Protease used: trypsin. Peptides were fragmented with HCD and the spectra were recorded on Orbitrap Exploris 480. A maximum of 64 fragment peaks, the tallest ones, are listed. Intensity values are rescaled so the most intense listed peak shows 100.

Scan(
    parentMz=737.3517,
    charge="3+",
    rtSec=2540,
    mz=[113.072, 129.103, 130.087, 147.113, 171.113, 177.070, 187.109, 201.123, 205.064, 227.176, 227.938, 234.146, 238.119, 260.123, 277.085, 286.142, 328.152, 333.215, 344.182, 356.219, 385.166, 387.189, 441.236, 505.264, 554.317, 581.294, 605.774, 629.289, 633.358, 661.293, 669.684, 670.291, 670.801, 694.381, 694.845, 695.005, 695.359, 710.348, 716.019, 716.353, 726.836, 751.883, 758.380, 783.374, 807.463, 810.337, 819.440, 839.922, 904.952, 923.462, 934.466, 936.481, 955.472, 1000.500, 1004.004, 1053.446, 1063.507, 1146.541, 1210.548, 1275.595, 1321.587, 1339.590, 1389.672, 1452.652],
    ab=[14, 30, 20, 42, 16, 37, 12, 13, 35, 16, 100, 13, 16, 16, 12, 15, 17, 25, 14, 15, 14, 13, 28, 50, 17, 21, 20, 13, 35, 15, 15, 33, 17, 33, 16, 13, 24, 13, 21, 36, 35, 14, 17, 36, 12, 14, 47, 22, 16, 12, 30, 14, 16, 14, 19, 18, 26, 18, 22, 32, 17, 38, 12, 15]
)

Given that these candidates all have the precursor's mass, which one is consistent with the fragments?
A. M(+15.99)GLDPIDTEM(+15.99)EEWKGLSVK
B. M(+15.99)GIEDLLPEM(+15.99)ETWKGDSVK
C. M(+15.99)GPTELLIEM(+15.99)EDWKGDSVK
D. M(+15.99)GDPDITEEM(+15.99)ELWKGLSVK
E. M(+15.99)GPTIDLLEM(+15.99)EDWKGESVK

C: M(+15.99)GPTELLIEM(+15.99)EDWKGDSVK. Match counts for b and y ions: 3 for A, 6 for B, 18 for C, 3 for D and 3 for E.

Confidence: almost certain, 99%
Peak assignments:
y1-H2O: 129.103
y1-NH3: 130.087
y1: 147.113
a2: 177.070
int SV: 187.109
b2: 205.064
int LL: 227.176
b3-CH4SO: 238.119
int EM(+15.99): 277.085
int PTE: 328.152
y3: 333.215
int TEL: 344.182
int ELL: 356.219
int PTEL: 441.236
y5: 505.264
int PTELL: 554.317
b6-CH4SO: 581.294
y10^2: 605.774
y6: 633.358
y11-H2O^2: 661.293
y11^2: 670.291
b7-CH4SO: 694.381
precursor-CH4SO^3: 716.019
precursor-CH4SO^3 13C: 716.353
y12^2: 726.836
b7: 758.380
y13^2: 783.374
b8-CH4SO: 807.463
y7: 819.440
y14^2: 839.922
y8: 934.466
b9: 1000.500
y9: 1063.507
y10-CH4SO: 1146.541
y10: 1210.548
y11-CH4SO: 1275.595
y11-H2O: 1321.587
y11: 1339.590
y12: 1452.652